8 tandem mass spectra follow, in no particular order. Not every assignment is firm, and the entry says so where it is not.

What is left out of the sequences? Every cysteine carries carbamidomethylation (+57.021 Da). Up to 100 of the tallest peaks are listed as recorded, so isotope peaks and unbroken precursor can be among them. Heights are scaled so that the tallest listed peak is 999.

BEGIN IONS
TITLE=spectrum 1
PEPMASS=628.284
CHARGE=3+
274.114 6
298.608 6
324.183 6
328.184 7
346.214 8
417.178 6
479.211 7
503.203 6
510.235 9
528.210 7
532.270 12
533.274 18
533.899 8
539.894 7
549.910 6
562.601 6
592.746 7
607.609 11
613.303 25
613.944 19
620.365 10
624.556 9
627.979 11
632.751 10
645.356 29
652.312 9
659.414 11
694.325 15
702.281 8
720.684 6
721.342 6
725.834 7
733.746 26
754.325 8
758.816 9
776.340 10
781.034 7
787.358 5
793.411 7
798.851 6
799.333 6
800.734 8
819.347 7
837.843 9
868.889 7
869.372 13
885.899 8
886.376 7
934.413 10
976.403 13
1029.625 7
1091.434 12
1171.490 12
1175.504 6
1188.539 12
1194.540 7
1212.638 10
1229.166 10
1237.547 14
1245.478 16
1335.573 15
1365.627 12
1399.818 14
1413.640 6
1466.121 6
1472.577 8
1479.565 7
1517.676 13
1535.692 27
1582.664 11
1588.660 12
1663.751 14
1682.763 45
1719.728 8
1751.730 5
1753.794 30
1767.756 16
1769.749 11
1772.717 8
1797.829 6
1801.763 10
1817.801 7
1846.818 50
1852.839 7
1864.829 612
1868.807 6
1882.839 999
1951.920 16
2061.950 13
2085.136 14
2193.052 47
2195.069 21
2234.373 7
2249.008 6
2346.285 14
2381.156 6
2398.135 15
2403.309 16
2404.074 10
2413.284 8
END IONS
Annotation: 620.365 -> y6; 1335.573 -> y12; 1535.692 -> y14 +SL; 1682.763 -> y15 +F; 1753.794 -> y16 +A; 1091.434 -> b9; 1171.490 -> y11-17; 1517.676 -> y14-18; 868.889 -> y16-17(2+); 417.178 -> b4-18; 1245.478 -> b11-18; 702.281 -> b13-18(2+); 758.816 -> b14-18(2+); 1882.839 -> prec
Leading candidate: EAFSLFDKDGDGTITTK plus a calcium ion in place of two protons (+37.947 Da), site not determined
Match confidence: 40%

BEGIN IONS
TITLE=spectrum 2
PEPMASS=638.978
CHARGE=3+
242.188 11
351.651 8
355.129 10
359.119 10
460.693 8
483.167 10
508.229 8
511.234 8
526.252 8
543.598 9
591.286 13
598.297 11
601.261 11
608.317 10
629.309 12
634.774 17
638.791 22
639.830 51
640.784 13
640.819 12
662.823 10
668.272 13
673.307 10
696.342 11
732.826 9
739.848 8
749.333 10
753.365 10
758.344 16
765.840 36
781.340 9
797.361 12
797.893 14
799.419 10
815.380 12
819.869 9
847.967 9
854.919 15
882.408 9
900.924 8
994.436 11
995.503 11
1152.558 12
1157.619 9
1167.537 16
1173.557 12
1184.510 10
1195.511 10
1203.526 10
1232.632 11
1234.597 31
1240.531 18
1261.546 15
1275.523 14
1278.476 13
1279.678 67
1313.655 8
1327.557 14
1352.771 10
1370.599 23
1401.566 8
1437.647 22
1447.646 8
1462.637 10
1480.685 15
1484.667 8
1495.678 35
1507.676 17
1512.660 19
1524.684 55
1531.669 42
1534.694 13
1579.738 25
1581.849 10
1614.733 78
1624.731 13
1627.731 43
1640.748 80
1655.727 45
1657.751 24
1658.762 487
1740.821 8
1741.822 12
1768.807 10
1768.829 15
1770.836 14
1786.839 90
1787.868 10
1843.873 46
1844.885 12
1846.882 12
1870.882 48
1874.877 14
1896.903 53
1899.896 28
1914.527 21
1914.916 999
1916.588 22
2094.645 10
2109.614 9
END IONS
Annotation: 758.344 -> y6; 1462.637 -> y12; 1658.762 -> y14 +PV; 1786.839 -> y15 +K; 1843.873 -> y16 +G; 1437.647 -> b13; 1524.684 -> b14 +S; 1655.727 -> b15 +M; 1768.829 -> b16 +I; 242.188 -> y2-18; 1640.748 -> y14-18; 1507.676 -> b14-17; 1627.731 -> a15; 1740.821 -> a16; 1914.916 -> prec; 1741.822 -> a16 13C; 1844.885 -> y16 13C
Leading candidate: AGKPVICATQMLESMIK plus a calcium ion in place of two protons (+37.947 Da), site not determined
Match confidence: 90%

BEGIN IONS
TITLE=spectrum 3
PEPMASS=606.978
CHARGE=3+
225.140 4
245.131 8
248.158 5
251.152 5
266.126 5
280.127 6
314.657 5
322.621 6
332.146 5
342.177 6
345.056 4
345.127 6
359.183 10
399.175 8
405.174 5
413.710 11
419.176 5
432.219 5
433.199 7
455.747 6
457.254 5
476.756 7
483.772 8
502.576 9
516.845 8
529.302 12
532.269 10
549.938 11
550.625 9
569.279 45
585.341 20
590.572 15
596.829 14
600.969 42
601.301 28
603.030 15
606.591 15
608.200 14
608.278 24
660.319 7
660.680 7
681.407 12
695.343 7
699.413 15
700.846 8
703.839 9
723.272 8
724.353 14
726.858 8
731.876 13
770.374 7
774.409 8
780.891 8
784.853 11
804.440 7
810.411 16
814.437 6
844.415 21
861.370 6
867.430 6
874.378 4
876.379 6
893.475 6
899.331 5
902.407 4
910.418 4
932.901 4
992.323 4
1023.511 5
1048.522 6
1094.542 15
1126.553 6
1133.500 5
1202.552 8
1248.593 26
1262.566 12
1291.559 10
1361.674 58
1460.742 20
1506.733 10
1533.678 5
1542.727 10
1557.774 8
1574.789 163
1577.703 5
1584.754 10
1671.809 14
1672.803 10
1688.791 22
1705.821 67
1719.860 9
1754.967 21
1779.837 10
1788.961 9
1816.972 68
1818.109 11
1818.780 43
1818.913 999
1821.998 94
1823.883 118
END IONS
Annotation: 699.413 -> y6; 814.437 -> y7 +D; 1248.593 -> y11; 1361.674 -> y12 +I; 1460.742 -> y13 +V; 1574.789 -> y14 +N; 1705.821 -> y15 +M; 569.279 -> y15(3+); 245.131 -> b2 +IM; 681.407 -> y6-18; 455.747 -> y8-17(2+); 1557.774 -> y14-17; 1688.791 -> y15-17; 844.415 -> y15-18(2+); 874.378 -> b8-18; 600.969 -> prec-18(3+); 1818.913 -> prec; 601.301 -> prec-18(3+) 13C
Leading candidate: IMNVIGEPIDERGPIK, carrying a potassium ion in place of a proton (+37.956 Da) at an undetermined site
Match confidence: 40%

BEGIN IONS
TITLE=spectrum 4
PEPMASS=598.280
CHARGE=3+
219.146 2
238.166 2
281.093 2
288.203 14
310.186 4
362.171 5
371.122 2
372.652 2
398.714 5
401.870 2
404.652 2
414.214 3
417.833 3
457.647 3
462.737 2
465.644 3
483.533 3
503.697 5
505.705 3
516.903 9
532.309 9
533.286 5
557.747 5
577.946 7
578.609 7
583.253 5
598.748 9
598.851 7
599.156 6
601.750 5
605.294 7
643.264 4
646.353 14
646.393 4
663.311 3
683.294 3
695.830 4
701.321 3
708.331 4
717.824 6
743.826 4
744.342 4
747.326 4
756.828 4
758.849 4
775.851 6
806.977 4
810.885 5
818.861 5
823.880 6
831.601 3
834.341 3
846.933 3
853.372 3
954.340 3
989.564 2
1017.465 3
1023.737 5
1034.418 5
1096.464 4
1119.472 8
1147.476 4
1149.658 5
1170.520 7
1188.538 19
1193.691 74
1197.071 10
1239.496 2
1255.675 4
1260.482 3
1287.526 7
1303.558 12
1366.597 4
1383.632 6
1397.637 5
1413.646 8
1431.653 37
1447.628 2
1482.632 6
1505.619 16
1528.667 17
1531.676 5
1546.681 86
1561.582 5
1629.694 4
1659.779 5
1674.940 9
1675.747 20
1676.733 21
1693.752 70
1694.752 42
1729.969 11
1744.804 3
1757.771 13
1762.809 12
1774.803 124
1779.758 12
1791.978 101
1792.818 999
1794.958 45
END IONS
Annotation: 288.203 -> y2 +LR; 1017.465 -> y9; 1188.538 -> y11 +GN; 1303.558 -> y12 +D; 1431.653 -> y13 +K; 1546.681 -> y14 +D; 1693.752 -> y15 +F; 362.171 -> b3 +VFD; 605.294 -> b5 +KD; 1505.619 -> b14; 557.747 -> y10-17(2+); 1170.520 -> y11-18; 1413.646 -> y13-18; 1528.667 -> y14-18; 1675.747 -> y15-18; 1792.818 -> prec; 1694.752 -> y15 13C
Leading candidate: VFDKDGNGYISAAELR, carrying a calcium ion in place of two protons (+37.947 Da) at an undetermined site
Match confidence: 40%

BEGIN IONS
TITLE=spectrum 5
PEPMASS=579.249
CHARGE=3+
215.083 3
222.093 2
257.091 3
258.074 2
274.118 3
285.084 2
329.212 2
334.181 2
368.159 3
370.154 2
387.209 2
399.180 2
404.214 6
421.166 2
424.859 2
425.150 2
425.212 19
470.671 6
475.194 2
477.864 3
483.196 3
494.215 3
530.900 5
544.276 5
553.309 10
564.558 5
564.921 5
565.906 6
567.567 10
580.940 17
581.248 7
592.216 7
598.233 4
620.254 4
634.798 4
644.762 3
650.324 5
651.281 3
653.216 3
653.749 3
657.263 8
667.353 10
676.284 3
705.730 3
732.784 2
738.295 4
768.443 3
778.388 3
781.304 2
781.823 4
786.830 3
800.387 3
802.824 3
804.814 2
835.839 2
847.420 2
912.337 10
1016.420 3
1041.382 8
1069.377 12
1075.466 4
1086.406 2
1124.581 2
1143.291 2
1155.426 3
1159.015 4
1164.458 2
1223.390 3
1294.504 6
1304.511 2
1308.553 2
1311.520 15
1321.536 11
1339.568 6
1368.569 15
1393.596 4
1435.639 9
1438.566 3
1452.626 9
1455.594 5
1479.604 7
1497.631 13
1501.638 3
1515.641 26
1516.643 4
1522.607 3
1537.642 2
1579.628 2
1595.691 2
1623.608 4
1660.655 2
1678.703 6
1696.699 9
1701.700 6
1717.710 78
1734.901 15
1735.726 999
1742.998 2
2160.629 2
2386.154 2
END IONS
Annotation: 425.212 -> y3 +YSR; 553.309 -> y4 +K; 667.353 -> y5 +N; 334.181 -> y5(2+); 1368.569 -> y10; 1515.641 -> y11 +F; 1678.703 -> y12 +Y; 368.159 -> b3 +GYF; 1069.377 -> b8; 1311.520 -> b10 +NK; 781.304 -> b12(2+) +YS; 650.324 -> y5-17; 778.388 -> y6-18; 676.284 -> y10-17(2+); 1497.631 -> y11-18; 1294.504 -> b10-17; 1041.382 -> a8; 1735.726 -> prec; 1516.643 -> y11 13C
Leading candidate: GYFEYIEENKYSR, carrying a calcium ion in place of two protons (+37.947 Da) at an undetermined site
Match confidence: 40%

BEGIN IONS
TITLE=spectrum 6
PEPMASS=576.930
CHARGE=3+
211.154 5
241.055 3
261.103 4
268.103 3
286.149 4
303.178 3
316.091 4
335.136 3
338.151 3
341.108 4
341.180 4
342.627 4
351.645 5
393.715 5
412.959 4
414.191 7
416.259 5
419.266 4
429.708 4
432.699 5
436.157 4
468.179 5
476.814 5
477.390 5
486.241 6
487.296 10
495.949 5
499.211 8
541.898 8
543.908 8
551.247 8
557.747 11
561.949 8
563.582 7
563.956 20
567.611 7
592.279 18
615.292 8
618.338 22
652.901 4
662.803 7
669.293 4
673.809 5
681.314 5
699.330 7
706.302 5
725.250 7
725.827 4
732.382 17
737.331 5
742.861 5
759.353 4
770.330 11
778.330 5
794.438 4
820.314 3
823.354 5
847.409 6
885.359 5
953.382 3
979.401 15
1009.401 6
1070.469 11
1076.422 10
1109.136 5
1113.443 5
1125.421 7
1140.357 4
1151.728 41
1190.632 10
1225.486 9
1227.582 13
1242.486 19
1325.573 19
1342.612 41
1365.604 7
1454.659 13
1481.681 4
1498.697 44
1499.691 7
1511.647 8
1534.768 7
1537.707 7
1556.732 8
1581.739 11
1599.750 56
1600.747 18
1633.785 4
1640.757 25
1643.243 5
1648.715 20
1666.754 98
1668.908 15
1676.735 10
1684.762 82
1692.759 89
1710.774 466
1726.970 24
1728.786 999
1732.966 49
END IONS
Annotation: 303.178 -> y2 +QR; 416.259 -> y3 +L; 487.296 -> y4 +A; 618.338 -> y5 +M; 732.382 -> y6 +N; 885.359 -> y7 +D(+37.95); 557.747 -> y9(2+) +TK; 1227.582 -> y10 +L; 1342.612 -> y11 +D; 1498.697 -> y13 +GV; 1599.750 -> y14 +T; 615.292 -> b6; 499.211 -> b9(2+) +TKD(+37.95); 1242.486 -> b11 +NM; 286.149 -> y2-17; 1325.573 -> y11-17; 662.803 -> y11-18(2+); 1481.681 -> y13-17; 1581.739 -> y14-18; 979.401 -> b9-18; 1225.486 -> b11-17; 1728.786 -> prec; 1499.691 -> y13 13C; 1600.747 -> y14 13C
Leading candidate: ETGVDLTKDNMALQR with a calcium ion in place of two protons (+37.947 Da); the site is not settled
Match confidence: 40%

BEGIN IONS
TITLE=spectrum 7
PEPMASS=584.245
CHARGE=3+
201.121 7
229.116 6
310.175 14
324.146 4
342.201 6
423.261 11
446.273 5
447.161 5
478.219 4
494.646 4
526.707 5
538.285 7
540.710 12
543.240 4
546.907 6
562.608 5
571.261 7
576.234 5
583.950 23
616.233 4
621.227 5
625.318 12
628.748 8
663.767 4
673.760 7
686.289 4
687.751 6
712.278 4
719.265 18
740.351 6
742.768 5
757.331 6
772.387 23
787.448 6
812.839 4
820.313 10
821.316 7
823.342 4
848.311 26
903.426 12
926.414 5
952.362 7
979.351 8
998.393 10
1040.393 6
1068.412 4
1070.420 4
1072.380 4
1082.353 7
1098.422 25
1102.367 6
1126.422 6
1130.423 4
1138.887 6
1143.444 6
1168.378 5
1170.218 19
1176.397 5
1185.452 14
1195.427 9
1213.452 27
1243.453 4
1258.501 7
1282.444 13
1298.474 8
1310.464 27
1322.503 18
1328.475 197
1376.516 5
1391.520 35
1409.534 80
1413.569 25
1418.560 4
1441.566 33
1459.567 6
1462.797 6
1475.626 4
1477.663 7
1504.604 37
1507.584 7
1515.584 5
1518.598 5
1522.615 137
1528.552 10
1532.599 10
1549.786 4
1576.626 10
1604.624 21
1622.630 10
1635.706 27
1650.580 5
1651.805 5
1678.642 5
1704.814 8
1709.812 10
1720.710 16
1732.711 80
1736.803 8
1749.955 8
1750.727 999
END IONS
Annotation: 310.175 -> y2 +YK; 423.261 -> y3 +I; 538.285 -> y4 +D; 625.318 -> y5 +S; 772.387 -> y6 +F; 903.426 -> y7 +M; 1070.420 -> y8 +E(+37.95); 1185.452 -> y9 +D; 1322.503 -> y10 +H; 1409.534 -> y11 +S; 1522.615 -> y12 +I; 1635.706 -> y13 +L; 229.116 -> b2 +DL; 342.201 -> b3 +I; 848.311 -> b7; 979.351 -> b8 +M; 1126.422 -> b9 +F; 1213.452 -> b10 +S; 1328.475 -> b11 +D; 1441.566 -> b12 +I; 1604.624 -> b13 +Y; 526.707 -> y8-18(2+); 1391.520 -> y11-18; 1504.604 -> y12-18; 1195.427 -> b10-18; 1310.464 -> b11-18; 712.278 -> b12-18(2+); 201.121 -> a2; 820.313 -> a7; 1098.422 -> a9; 1413.569 -> a12; 1576.626 -> a13; 1750.727 -> prec; 821.316 -> a7 13C
Leading candidate: DLISHDEMFSDIYK plus a calcium ion in place of two protons (+37.947 Da), site not determined
Match confidence: 90%

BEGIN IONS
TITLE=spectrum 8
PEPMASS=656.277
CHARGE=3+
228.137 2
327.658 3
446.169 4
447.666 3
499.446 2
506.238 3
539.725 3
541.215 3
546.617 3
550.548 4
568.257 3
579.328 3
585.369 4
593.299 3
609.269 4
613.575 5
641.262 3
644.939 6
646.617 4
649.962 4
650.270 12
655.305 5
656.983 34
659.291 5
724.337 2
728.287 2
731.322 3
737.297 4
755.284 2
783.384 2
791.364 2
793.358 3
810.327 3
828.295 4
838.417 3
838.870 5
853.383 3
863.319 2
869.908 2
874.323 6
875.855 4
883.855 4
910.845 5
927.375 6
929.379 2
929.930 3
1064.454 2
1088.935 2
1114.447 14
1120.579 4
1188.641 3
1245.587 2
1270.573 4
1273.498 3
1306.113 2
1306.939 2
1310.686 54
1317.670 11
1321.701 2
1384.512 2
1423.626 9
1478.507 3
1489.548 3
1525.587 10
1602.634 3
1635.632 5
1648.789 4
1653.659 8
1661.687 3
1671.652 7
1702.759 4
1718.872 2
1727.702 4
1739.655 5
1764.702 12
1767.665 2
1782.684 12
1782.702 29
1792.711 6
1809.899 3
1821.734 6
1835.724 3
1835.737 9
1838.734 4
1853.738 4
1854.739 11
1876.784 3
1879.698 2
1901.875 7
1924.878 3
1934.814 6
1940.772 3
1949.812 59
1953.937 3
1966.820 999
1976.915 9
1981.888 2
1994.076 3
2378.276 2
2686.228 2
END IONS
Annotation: 593.299 -> y5; 724.337 -> y6 +M; 853.383 -> y7 +E; 1525.587 -> y12; 1653.659 -> y13 +Q; 1782.702 -> y14 +E; 1853.738 -> y15 +A; 927.375 -> y15(2+); 1114.447 -> b9; 737.297 -> b12(2+) +EMV; 1602.634 -> b13 +E; 910.845 -> b15(2+) +SM; 1635.632 -> y13-18; 1764.702 -> y14-18; 1835.724 -> y15-18; 728.287 -> b12-18(2+); 1671.652 -> b14-18; 650.270 -> prec-18(3+); 1966.820 -> prec
Leading candidate: LAEQAERYDEMVESMK plus a calcium ion in place of two protons (+37.947 Da), site not determined
Match confidence: 40%

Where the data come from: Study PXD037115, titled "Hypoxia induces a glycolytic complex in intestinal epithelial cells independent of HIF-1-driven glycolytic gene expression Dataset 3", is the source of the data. Sample species: Homo sapiens. For digestion, trypsin was used. Note that the instrument was Q Exactive. Fragments with a clear isotope pattern were recalculated as singly charged ions.